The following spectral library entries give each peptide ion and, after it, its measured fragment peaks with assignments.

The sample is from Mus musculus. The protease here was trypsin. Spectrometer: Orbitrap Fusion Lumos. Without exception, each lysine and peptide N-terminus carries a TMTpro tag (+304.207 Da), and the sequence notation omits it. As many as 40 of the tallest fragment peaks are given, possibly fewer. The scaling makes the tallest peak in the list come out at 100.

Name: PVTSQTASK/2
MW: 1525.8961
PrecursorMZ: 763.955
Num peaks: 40
175.119 20
178.300 14
230.170 66
233.180 43
305.214 84 intact tag
323.224 21
433.273 41
451.320 79 y1
473.340 45 a2
476.325 13
483.200 19
485.214 45
501.335 100 b2
511.194 14
538.352 62 y2
602.383 38 b3
609.389 38 y3
689.415 31 b4
710.438 51 y4
799.461 14 b5-H2O
817.474 32 b5
838.494 21 y5
918.518 38 b6
925.528 48 y6
927.721 13
989.555 27 b7
1026.572 54 y7
1043.580 49
1045.583 14
1057.069 13
1094.591 15
1222.697 22
1295.720 12
1297.734 19
1307.728 14
1336.754 15
1348.749 25
1353.745 17
1365.768 84
1462.859 21
Conf.: almost certain, 99%

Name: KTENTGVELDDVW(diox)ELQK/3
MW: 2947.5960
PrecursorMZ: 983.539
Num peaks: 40
175.119 13
230.170 51
233.180 19
305.214 42 intact tag
344.143 11 int LDD
348.120 12 int W(diox)E
388.288 22
451.320 100 y1
484.309 15 b3++
547.340 22
561.370 12 y2-H2O
562.353 31 y2-NH3
579.379 58 y2
591.855 25 b5++
634.376 14
655.901 26
692.463 49 y3
725.909 13 b8-NH3++
733.918 11
735.361 11
737.516 14 b1
747.462 13
790.962 13 b9++
821.506 37 y4
848.476 17 b10++
955.528 17 b12++
977.869 18 prec-NH3+++
1022.544 20 y5-NH3
1039.577 29 y5
1239.720 44 b6
1253.676 21 y7
1338.787 54 b7
1368.699 15 y8
1396.741 17
1467.832 58 b8
1810.970 75 b11
1811.940 19
1879.369 13
1965.993 61
2257.147 18 b14
Conf.: highly likely, 90%